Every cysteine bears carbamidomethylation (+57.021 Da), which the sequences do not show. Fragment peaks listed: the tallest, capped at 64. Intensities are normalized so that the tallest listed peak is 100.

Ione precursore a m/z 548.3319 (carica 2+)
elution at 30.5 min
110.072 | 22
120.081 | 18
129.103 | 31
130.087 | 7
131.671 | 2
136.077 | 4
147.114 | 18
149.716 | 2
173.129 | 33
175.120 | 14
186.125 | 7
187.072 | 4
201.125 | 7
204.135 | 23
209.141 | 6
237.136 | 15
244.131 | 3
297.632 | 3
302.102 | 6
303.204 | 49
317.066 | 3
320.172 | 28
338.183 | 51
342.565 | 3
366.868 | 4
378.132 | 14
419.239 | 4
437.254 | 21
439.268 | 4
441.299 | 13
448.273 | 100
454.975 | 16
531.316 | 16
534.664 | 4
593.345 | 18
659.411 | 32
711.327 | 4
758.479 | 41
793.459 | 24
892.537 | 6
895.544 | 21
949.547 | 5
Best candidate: SIHVKLDVGK (prob. 0.99)
Calculated monoisotopic mass: 1094.6448 Da
Error: +4.1 ppm
Intensity explained: 81%
Bonds covered: 7 of 9
Assignments: 448.273 is y8^2+, 338.183 is b3, 303.204 is y3, 758.479 is y7, 173.129 is a2, 659.411 is y6, 129.103 is y1-H2O, 320.172 is b3-H2O, 793.459 is b7, 204.135 is y2, 110.072 is immonium H, 895.544 is y8, 437.254 is b4, 147.114 is y1, 531.316 is y5, 237.136 is internal HV, 201.125 is b2, 130.087 is y1-NH3, 186.125 is y2-H2O, 209.141 is internal HV-CO, 892.537 is b8, 949.547 is b9, 419.239 is b4-H2O, 439.268 is y8-H2O^2+

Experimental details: Origin (species): Homo sapiens. Digestion protease: trypsin. Fragmentation mode: HCD.